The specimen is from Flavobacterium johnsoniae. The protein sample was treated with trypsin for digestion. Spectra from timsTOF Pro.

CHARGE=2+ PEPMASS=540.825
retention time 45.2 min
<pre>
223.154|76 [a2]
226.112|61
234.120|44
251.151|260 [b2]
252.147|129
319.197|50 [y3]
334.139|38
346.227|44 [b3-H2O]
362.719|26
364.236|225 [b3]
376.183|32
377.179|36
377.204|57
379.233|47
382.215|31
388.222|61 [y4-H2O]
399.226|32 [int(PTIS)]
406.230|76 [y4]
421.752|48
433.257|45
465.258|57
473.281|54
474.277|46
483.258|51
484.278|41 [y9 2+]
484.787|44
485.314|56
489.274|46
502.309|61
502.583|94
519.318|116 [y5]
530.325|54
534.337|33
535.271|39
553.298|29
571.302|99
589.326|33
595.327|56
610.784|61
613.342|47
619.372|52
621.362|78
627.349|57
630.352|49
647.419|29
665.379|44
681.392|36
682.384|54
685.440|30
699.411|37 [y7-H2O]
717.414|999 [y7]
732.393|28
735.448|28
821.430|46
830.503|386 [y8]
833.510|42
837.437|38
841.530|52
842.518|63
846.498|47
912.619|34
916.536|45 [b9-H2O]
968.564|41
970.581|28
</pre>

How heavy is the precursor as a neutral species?
Computed: 1079.635 Da. Method: (m/z − 1.00728) × 2.

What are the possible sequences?
LHIPTISTAK
Reliability: 99%

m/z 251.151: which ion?
The signal at m/z 251.151 is annotated b2: the first 2 residues (LH), charge 1+.